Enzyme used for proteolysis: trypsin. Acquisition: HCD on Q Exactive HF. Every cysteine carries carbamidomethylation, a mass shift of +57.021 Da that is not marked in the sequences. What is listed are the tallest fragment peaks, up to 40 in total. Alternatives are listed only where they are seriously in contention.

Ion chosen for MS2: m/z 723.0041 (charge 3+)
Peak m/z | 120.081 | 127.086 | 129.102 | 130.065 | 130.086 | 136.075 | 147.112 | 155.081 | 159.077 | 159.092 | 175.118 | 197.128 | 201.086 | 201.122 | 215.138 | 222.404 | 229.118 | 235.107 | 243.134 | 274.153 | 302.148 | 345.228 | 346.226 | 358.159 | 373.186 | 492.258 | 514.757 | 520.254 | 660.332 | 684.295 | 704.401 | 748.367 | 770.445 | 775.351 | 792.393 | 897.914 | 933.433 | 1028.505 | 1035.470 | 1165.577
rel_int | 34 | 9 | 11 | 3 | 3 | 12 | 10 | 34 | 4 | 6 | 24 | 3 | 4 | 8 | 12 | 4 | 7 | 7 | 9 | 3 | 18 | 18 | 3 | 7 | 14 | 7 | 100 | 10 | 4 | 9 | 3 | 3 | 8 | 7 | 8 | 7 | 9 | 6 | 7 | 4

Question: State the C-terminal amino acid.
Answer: It is arginine (R).

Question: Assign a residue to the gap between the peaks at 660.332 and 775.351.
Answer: The distance between the peaks is 115.019, which fits the residue mass of aspartate (D), 115.027.

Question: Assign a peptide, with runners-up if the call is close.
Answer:
* PGFAFVEFEDPRDAEDAVR (confident, 99%)

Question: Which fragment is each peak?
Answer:
120.081	imm. F
127.086	a2
155.081	b2
175.118	y1
201.086	int. AE
201.122	int. VE-CO
229.118	int. VE
274.153	a3
302.148	b3
345.228	y3
373.186	b4
492.258	a5
514.757	y9^2+
520.254	b5
660.332	y6
684.295	int. PRDAED
748.367	b7
775.351	y7
897.914	y15^2+
933.433	y16^2+
1028.505	y9
1035.470	y18^2+

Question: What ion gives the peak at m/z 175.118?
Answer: Assignment for m/z 175.118: y1, i.e. the last residue (R), charge 1+.

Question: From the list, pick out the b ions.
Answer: b2, b3, b4, b5 and b7.

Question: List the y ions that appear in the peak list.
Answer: y1, y3, y6, y7, y9, y15, y16 and y18.

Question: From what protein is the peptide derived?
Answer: Serine/arginine-rich splicing factor 7 (Srsf7, Q8BL97), residues 76 to 94.